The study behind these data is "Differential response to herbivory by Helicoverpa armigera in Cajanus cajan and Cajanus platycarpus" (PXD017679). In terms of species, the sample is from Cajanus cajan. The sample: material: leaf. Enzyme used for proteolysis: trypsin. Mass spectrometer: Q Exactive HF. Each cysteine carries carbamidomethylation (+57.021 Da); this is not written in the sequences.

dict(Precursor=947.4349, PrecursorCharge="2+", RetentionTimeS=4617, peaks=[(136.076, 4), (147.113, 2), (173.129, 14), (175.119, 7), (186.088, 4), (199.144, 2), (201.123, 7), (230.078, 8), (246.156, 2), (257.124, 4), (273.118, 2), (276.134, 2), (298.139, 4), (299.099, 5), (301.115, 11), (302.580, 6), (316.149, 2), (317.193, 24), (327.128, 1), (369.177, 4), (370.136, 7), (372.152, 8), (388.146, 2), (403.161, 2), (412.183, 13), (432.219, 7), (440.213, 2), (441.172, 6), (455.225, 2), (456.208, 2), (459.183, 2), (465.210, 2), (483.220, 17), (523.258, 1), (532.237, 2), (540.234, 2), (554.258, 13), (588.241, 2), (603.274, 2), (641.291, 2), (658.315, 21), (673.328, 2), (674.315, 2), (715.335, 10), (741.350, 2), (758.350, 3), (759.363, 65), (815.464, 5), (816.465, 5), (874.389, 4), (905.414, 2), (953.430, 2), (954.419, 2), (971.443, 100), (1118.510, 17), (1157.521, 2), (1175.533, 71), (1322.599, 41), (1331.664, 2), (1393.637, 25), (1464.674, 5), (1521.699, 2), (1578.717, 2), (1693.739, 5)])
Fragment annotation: 175.119 y1 +R; 246.156 y2 +A; 317.193 y3 +A; 432.219 y4 +D; 658.315 y6 +PE; 759.363 y7 +T; 874.389 y8 +D; 971.443 y9 +P; 1118.510 y10 +F; 1175.533 y11 +G; 1322.599 y12 +F; 1393.637 y13 +A; 1464.674 y14 +A; 1521.699 y15 +G; 1578.717 y16 +G; 1693.739 y17 +D; 201.123 b2 +SI; 316.149 b3 +D; 641.291 y6-NH3; 741.350 y7-H2O; 953.430 y9-H2O; 954.419 y9-NH3; 1157.521 y11-H2O; 298.139 b3-H2O; 412.183 b5-H2O; 483.220 b6-H2O; 554.258 b7-H2O; 758.350 b9-H2O; 905.414 b10-H2O; 173.129 a2; 186.088 internal GGA; 230.078 internal DGG; 257.124 internal GGAA; 276.134 internal AFG; 301.115 internal DGGA; 540.234 internal PDTPE
Top candidate: SIDGGAAFGFPDTPEDAAR [confident, 99%]
PTMs: none
Molecular formula: C82H120N22O30
Mass error: +0.6 ppm
Backbone bonds with an ion: 16 of 18
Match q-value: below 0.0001
Protein match: Phospholipase D (KK1_000207, A0A151SH51)
Protein positions: 467-485
Protein's organism: Cajanus cajan
Precursor neutral mass: 1892.855 Da
Residues the ladder does not order: S1-I2, P14-E15